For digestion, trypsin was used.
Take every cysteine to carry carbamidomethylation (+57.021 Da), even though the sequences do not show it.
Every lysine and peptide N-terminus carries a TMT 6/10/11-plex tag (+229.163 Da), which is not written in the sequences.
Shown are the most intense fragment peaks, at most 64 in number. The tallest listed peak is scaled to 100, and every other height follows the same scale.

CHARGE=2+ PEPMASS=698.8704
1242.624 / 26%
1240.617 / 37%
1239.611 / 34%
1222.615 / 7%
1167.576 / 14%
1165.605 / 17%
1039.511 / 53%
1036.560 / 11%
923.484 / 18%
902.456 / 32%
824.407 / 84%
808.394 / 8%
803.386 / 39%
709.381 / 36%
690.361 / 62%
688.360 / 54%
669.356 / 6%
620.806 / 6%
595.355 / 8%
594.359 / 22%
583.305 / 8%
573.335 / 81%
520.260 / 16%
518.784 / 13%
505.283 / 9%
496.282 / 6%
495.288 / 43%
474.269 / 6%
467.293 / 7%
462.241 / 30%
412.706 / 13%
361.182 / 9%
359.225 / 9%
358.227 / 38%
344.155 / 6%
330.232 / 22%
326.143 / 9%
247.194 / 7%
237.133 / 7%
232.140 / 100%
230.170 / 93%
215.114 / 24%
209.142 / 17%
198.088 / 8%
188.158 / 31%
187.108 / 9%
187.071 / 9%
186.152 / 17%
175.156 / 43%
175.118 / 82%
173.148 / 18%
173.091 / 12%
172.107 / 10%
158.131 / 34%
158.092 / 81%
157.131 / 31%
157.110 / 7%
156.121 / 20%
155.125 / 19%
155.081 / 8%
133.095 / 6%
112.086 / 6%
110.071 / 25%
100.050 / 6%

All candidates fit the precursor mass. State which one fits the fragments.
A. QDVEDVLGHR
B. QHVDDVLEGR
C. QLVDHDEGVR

Chosen: B (QHVDDVLEGR). b and y ions matched in the spectrum: 5 for A, 23 for B and 5 for C.

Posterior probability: 0.99
Peak labels:
m/z 232.140: y2
m/z 230.170: cleaved tag
m/z 824.407: b5
m/z 175.118: y1
m/z 158.092: y1-NH3
m/z 573.335: y5
m/z 690.361: prec-NH3++
m/z 688.360: y6
m/z 1039.511: y9
m/z 495.288: b2
m/z 803.386: y7
m/z 358.227: b1
m/z 709.381: b4
m/z 902.456: y8
m/z 462.241: b6++
m/z 110.071: immonium H
m/z 215.114: y2-NH3
m/z 594.359: b3
m/z 330.232: a1
m/z 923.484: b6
m/z 1165.605: b8
m/z 520.260: y9++
m/z 412.706: b5++
m/z 518.784: b7++
m/z 1036.560: b7
m/z 361.182: y3
m/z 187.071: internal EG
m/z 583.305: b8++
m/z 1222.615: b9
m/z 237.133: internal HV
m/z 467.293: a2
m/z 112.086: immonium R-NH3
m/z 344.155: y3-NH3
m/z 474.269: y4